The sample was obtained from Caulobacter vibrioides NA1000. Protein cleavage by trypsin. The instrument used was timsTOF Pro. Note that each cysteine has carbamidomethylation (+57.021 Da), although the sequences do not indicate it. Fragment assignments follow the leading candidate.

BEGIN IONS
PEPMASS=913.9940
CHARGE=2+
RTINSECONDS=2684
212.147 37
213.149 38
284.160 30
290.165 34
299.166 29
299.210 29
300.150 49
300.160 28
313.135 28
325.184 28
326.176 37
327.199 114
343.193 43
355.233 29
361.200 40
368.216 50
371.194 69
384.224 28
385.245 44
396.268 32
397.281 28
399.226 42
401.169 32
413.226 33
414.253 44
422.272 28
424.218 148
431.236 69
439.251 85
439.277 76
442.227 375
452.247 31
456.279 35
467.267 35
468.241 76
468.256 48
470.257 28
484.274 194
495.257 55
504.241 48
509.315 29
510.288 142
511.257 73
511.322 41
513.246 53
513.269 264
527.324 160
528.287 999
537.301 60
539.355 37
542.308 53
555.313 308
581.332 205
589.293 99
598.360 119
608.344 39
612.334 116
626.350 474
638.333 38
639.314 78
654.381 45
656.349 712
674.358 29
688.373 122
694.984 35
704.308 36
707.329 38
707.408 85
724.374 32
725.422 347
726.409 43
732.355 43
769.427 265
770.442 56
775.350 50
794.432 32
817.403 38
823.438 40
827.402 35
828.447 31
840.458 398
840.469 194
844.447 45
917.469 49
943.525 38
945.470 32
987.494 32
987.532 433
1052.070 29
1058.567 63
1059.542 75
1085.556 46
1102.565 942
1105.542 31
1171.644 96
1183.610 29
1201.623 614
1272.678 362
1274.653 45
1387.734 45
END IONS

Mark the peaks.
299.210 is a4 | 327.199 is b4 | 371.194 is int(ALAD) | 399.226 is int(DLAV) | 413.226 is y4-H2O | 424.218 is b5-H2O | 431.236 is y4 | 442.227 is b5 | 511.257 is y5-NH3 | 528.287 is y5 | 537.301 is b6-H2O | 555.313 is b6 | 598.360 is a7 | 608.344 is b7-H2O | 626.350 is b7 | 639.314 is y6-NH3 | 656.349 is y6 | 707.408 is b8-H2O | 725.422 is b8 | 769.427 is y7 | 823.438 is y8-NH3 | 840.458 is b9 | 840.469 is y8 | 987.532 is b10 | 1058.567 is b11 | 1085.556 is y10-NH3 | 1102.565 is y10 | 1171.644 is b12 | 1183.610 is y11-H2O | 1201.623 is y11 | 1272.678 is y12

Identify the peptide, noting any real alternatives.
- AALADLAVDFAIQPAANR, probability 99%

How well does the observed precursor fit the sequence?
The calculated m/z equals 913.9916; accordingly, the error equals +2.6 ppm.

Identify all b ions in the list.
b4, b5, b6, b7, b8, b9, b10, b11 and b12.

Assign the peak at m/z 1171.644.
Peak m/z 1171.644 -> b12: the first 12 residues (AALADLAVDFAI), charge 1+.

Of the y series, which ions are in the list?
y4, y5, y6, y7, y8, y10, y11 and y12.